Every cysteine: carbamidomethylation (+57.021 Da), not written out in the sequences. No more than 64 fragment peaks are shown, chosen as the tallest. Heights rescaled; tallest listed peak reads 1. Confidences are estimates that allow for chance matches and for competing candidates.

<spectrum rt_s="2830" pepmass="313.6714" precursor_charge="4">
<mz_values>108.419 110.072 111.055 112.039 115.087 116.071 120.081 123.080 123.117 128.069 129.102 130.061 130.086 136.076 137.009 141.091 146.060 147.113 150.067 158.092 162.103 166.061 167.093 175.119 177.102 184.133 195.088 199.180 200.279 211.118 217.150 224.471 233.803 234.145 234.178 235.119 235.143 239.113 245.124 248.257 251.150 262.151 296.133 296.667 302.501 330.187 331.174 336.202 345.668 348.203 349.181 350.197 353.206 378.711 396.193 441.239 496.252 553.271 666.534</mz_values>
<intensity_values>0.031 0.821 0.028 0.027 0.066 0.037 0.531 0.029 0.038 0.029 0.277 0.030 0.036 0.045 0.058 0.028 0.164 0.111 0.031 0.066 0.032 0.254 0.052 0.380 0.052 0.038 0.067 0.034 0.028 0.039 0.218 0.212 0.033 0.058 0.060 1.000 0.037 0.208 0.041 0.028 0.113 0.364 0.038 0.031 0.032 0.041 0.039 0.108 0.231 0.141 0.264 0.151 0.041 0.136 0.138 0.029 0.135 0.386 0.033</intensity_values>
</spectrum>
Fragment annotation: y(1) +R 175.119, y(2) +S 262.151, y(3) +S 349.181, y(4) +F 496.252, y(5) +G 553.271, y(6)²⁺ +H 345.668, y(7)²⁺ +T 396.193, b(2) +PH 235.119, b(3) +L 348.203, b(6)²⁺ +ITH 350.197, b(6)³⁺ 233.803, b(7)²⁺ +G 378.711, y(1)-NH3 158.092, y(2)-NH3 245.124, y(3)-H2O 331.174, internal HG-CO 167.093, internal HG 195.088, internal TH-CO 211.118, internal TH 239.113, internal HL 251.150, internal THG 296.133, H immonium 110.072, F immonium 120.081
Matches: {"PHLITHGFSSR": 0.99}
Mods: none
Monoisotopic mass: 1250.6520 Da
Mass error: +3.6 ppm
Share of listed intensity explained: 69%
Bond coverage: 9 of 10
Protein's organism: Homo sapiens
Observed mass: 1250.656 Da

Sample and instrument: Sample from Homo sapiens. The sample: method: Q Exactive, LC-MS/MS. Digestion of the proteins employed trypsin. Fragmentation by HCD.